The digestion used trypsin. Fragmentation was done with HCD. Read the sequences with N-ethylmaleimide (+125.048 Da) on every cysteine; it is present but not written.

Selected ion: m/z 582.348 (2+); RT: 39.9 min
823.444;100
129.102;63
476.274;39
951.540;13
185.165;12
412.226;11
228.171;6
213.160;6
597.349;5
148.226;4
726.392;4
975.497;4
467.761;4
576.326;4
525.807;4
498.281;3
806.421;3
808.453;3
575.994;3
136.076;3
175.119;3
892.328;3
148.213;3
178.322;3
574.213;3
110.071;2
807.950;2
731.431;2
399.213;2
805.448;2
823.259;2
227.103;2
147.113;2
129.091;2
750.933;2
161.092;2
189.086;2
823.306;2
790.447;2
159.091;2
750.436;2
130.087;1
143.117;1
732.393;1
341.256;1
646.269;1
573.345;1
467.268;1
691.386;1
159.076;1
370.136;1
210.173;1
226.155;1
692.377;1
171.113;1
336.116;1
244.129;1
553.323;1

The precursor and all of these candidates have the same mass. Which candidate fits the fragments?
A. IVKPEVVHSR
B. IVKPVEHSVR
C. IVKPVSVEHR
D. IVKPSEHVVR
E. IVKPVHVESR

A
The b and y ion matches total 12 for A, 10 for B, 9 for C, 9 for D and 9 for E.

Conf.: 99%
Peak identities: 823.444 (y7) | 476.274 (y8++) | 951.540 (y8) | 185.165 (a2) | 412.226 (y7++) | 228.171 (internal-VK) | 213.160 (b2) | 597.349 (y5) | 726.392 (y6) | 467.761 (y8-NH3++) | 525.807 (y9++) | 498.281 (y4) | 806.421 (y7-NH3) | 175.119 (y1) | 110.071 (imm H) | 399.213 (y3) | 227.103 (internal-PE) | 341.256 (b3) | 573.345 (precursor-H2O++) | 467.268 (y8-H2O++) | 226.155 (internal-KP)